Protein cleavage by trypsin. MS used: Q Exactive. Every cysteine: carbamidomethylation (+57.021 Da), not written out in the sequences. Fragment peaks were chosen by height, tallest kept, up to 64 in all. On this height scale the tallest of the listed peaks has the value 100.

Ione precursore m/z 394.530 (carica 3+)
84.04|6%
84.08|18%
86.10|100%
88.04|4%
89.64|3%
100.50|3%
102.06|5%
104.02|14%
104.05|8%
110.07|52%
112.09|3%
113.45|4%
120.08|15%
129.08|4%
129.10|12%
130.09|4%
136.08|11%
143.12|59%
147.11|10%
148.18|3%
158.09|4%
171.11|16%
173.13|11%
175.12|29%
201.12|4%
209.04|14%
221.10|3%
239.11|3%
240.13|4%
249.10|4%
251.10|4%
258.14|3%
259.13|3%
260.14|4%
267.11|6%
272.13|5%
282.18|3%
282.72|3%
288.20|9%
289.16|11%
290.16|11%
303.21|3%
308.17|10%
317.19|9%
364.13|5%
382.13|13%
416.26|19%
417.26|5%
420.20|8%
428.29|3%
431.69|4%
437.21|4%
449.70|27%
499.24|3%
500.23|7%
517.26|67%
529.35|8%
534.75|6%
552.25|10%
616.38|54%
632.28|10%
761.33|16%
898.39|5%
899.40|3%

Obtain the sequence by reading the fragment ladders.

Precursor (3+) at m/z 394.530: neutral mass 1180.568 Da.

y series, C-terminal end first, starting from the mass of water plus a proton (19.018):
y1 175.12: +156.10 = R
y2 289.16: +114.04 = N
y3 420.20: +131.04 = M
y4 517.26: +97.06 = P
y5 632.28: +115.02 = D
y6 761.33: +129.05 = E
y7 898.39: +137.06 = H
Between the last y ion and the whole peptide (MH+): 283.19 = residues left unassigned

Partial sequence: <283.19>HEDPMNR.

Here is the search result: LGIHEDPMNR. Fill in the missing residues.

- LGI: calculated 283.190, observed 283.19
Calculated mass 1180.566 Da; observed 1180.568 Da.

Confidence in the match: 99%
Identified fragments: 84.04 = E-H2O immonium | 86.10 = L/I immonium | 88.04 = D immonium | 102.06 = E immonium | 104.05 = M immonium | 110.07 = H immonium | 112.09 = R-NH3 immonium | 143.12 = a2 | 158.09 = y1-NH3 | 171.11 = b2 | 175.12 = y1 | 239.11 = int HE-CO | 249.10 = int HE-H2O | 259.13 = y4^2+ | 267.11 = int HE | 272.13 = y2-NH3 | 289.16 = y2 | 308.17 = int GIH | 364.13 = int HED-H2O | 382.13 = int HED | 420.20 = y3 | 437.21 = int GIHE | 449.70 = y7^2+ | 500.23 = y4-NH3 | 517.26 = y4 | 534.75 = y9^2+ | 632.28 = y5 | 761.33 = y6 | 898.39 = y7